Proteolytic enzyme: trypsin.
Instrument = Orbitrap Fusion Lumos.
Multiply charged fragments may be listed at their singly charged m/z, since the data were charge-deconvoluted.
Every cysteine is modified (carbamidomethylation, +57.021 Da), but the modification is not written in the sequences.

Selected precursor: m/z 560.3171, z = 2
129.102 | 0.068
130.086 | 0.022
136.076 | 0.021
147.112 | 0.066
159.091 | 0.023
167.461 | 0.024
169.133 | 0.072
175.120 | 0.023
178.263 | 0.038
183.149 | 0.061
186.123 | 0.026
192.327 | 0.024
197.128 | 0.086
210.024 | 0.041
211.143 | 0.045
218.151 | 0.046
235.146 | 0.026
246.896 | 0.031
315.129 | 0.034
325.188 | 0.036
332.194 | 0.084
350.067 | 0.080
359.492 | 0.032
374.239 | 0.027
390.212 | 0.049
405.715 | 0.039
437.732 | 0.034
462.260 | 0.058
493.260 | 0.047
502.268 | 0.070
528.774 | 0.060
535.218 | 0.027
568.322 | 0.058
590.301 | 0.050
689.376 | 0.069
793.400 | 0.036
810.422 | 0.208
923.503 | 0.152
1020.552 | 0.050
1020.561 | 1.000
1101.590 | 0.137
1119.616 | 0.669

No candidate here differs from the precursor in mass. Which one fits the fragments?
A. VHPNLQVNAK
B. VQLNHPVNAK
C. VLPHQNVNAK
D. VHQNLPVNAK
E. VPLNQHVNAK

E
Matched b and y ion counts: 5 for A, 6 for B, 7 for C, 5 for D and 11 for E.

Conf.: near certain, 99%
Interpreted peaks:
y1: 147.112
y2: 218.151
y3: 332.194
y5: 568.322
y7: 810.422
y7++: 405.715
y8: 923.503
y8++: 462.260
y9: 1020.561
b2: 197.128
b6: 689.376
y1-H2O: 129.102
y1-NH3: 130.086
y7-NH3: 793.400
y9-NH3++: 502.268
a2: 169.133
int PL-CO: 183.149
int PL: 211.143
int PLN: 325.188